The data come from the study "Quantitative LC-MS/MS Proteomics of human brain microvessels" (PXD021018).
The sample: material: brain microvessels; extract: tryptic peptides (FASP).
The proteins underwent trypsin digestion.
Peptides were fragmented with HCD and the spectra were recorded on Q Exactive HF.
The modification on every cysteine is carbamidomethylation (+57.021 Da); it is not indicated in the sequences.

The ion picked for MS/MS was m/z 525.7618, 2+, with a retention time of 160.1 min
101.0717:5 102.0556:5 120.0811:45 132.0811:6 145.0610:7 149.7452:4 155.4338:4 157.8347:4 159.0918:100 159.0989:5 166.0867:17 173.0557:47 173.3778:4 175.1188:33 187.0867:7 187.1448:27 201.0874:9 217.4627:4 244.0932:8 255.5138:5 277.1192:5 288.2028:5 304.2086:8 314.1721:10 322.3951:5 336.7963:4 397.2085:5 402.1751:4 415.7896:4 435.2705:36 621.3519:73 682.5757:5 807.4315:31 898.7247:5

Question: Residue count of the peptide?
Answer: The peptide is 8 residues long.

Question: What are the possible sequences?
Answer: DGAWWFLR
P(correct): 99%

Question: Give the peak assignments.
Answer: 120.0811 (imm(F)), 145.0610 (a2), 159.0918 (imm(W)), 173.0557 (b2), 175.1188 (y1), 244.0932 (b3), 288.2028 (y2), 435.2705 (y3), 621.3519 (y4), 807.4315 (y5)

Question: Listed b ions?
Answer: b2 and b3.